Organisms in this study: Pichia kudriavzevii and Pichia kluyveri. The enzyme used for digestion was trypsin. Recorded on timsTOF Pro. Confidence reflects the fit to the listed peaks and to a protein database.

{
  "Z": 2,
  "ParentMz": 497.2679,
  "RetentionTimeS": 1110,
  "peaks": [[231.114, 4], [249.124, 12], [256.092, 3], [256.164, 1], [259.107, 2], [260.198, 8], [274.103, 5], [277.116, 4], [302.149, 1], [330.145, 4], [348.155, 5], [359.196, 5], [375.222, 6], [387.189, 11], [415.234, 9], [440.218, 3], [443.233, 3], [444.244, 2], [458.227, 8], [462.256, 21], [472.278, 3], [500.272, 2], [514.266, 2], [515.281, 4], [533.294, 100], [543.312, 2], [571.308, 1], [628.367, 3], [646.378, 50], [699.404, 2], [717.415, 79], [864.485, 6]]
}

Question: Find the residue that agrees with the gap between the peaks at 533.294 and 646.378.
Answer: The separation is 113.084, consistent with leucine or isoleucine (L/I) at residue mass 113.084.

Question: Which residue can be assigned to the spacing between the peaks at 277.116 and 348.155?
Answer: The distance between the peaks is 71.039, which fits the residue mass of alanine (A), 71.037.

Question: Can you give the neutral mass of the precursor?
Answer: The neutral mass is 992.521 Da, from (m/z − 1.00728) × 2.

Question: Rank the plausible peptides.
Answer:
1) EFAIASDIK, probability 99%

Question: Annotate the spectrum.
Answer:
* 260.198 = y2
* 375.222 = y3
* 462.256 = y4
* 533.294 = y5
* 646.378 = y6
* 717.415 = y7
* 864.485 = y8
* 277.116 = b2
* 348.155 = b3
* 444.244 = y4-H2O
* 515.281 = y5-H2O
* 628.367 = y6-H2O
* 699.404 = y7-H2O
* 259.107 = b2-H2O
* 330.145 = b3-H2O
* 443.233 = b4-H2O
* 514.266 = b5-H2O
* 249.124 = a2
* 256.092 = internal ASD-H2O
* 256.164 = internal AIA
* 274.103 = internal ASD
* 387.189 = internal IASD

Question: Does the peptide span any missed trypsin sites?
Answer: Zero.